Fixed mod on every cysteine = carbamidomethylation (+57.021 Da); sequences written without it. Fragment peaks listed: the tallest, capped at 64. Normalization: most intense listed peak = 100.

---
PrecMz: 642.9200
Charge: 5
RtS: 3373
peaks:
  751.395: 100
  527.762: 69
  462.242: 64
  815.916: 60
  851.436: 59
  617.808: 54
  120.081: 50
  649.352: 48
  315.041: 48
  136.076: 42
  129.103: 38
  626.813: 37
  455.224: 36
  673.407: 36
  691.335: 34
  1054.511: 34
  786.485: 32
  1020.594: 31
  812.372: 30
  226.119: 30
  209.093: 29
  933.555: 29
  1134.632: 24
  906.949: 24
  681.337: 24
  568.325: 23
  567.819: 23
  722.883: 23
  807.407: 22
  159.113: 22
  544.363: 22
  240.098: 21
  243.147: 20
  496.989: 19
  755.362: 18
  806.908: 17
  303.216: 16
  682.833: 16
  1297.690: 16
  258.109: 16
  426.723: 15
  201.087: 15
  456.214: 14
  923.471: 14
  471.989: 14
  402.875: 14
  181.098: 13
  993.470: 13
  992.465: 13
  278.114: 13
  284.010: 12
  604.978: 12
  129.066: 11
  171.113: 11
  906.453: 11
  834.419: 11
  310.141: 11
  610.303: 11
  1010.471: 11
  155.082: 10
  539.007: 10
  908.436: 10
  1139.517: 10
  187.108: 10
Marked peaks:
303.216	y_2
544.363	y_4
673.407	y_5
786.485	y_6
933.555	y_7
1020.594	y_8
1134.632	y_9
567.819	y_9++
1297.690	y_10
649.352	y_10++
722.883	y_11++
751.395	y_12++
815.916	y_13++
851.436	y_14++
243.147	b_2
455.224	b_4
426.723	b_7++
923.471	b_8
462.242	b_8++
1054.511	b_9
527.762	b_9++
626.813	b_11++
691.335	b_12++
755.362	b_13++
1139.517	b_20++
129.103	y_1-H2O
806.908	y_13-H2O++
807.407	y_13-NH3++
906.949	y_15-NH3++
226.119	b_2-NH3
834.419	b_7-H2O
906.453	b_8-NH3
617.808	b_11-H2O++
201.087	internal AE
240.098	internal EQ-H2O
258.109	internal EQ
278.114	internal YN
456.214	internal PTEQ
610.303	internal PDFHL
681.337	internal PDFHLA
120.081	imm(F)
136.076	imm(Y)
568.325	y_9++ isotope
Putative IDs:
1. NKPDFHLAMPTEQAEGFYNSFLEQLRK: 0.99
Explained intensity: 79%
Neutral mass: 3209.564 Da
Stretches of unproven order: N1-K2, P3-D4, F5-L7, P10-T11, Q24-L25, R26-K27

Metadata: Organism of origin: Homo sapiens. The fragmentation method was HCD.